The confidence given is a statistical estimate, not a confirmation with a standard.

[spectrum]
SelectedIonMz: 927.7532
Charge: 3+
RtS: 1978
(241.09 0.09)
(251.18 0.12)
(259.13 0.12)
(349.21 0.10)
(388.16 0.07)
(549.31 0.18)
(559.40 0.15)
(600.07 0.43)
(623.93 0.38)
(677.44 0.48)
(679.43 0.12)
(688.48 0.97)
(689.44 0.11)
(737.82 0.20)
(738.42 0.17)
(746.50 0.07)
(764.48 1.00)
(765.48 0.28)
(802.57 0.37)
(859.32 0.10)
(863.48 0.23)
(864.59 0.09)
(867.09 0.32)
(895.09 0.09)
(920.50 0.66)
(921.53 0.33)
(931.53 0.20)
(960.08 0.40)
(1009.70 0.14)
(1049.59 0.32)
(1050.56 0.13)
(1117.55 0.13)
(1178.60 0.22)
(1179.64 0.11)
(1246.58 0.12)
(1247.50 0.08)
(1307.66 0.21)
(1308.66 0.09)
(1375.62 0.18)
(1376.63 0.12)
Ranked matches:
- LHVAHGEDEEEEVEEEGVSGASLSSR 99%
Chemical formula: C113H177N33O49
Theoretical neutral mass: 2780.2373 Da
Intensity explained: 88%
Backbone bonds with an ion: 14 of 25
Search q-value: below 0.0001
Taxon: Mus musculus
Identified fragments: 251.18 b2, 349.21 y3, 549.31 y5, 559.40 b10++, 623.93 b11++, 677.44 y7, 688.48 b12++, 737.82 b13++, 746.50 y8-H2O, 764.48 y8, 765.48 y8 isotope, 802.57 b14++, 859.32 b8, 863.48 y9, 864.59 y9 isotope, 867.09 b15++, 920.50 y10, 921.53 y10 isotope, 931.53 b16++, 960.08 b17++, 1009.70 b18++, 1049.59 y11, 1050.56 y11 isotope, 1117.55 b10, 1178.60 y12, 1179.64 y12 isotope, 1246.58 b11, 1247.50 b11 isotope, 1307.66 y13, 1308.66 y13 isotope, 1375.62 b12, 1376.63 b12 isotope

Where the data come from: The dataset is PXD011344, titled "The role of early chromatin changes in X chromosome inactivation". Sample source (organism): Mus musculus. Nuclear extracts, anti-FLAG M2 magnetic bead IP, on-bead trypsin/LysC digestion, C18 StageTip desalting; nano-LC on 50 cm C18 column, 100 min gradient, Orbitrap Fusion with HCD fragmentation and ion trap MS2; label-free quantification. Sample details: strain: TX1072 female embryonic stem cell line or derived clone; material: embryonic stem cell nuclear extract; extract: anti-FLAG immunoprecipitation, on-bead digest. The protease here was trypsin. Peptides were fragmented with HCD and the spectra were recorded on Orbitrap Fusion. Fragments were measured at unit resolution, so match them within 0.5 m/z.